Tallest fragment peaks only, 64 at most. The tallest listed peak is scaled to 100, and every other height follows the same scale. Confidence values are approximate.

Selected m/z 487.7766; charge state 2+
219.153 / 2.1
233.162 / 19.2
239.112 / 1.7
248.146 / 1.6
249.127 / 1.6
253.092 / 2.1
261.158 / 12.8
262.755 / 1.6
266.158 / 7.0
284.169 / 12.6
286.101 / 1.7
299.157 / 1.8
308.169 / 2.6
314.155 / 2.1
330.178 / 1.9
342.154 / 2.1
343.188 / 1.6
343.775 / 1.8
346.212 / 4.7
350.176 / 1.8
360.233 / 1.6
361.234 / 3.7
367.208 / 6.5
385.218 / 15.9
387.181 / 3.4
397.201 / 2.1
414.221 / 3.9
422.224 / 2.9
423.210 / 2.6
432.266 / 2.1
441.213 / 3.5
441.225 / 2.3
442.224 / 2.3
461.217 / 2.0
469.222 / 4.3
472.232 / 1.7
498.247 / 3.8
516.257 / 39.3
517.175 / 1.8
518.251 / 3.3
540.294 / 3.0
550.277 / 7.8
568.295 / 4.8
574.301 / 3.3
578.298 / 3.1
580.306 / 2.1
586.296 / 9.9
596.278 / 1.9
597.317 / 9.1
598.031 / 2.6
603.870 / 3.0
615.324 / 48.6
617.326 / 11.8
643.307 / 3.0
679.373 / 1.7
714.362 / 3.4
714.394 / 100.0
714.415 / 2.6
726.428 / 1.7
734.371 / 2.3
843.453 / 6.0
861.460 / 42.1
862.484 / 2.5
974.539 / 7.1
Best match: LFVVMTHK
ID confidence: 0.99
PTMs: none
Formula: C46H75N11O10S
Theoretical neutral mass: 973.5419 Da
Share of listed intensity explained: 72%
Backbone bonds with an ion: 6 of 7
Precursor neutral mass: 973.539 Da
Order not shown by the fragments: H7-K8
Marked peaks:
y6	714.394
y5	615.324
y7	861.460
y4	516.257
a2	233.162
y3	385.218
b2	261.158
y2	284.169
y5-H2O	597.317
parent	974.539
y2-H2O	266.158
y3-H2O	367.208
y7-H2O	843.453
int FVV	346.212
int VMTH	469.222
y4-H2O	498.247
y5^2+	308.169
int TH	239.112

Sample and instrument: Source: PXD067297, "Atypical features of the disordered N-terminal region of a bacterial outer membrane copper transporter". The sample was sourced from Caulobacter vibrioides NA1000. The proteins underwent trypsin digestion. The instrument used was timsTOF Pro.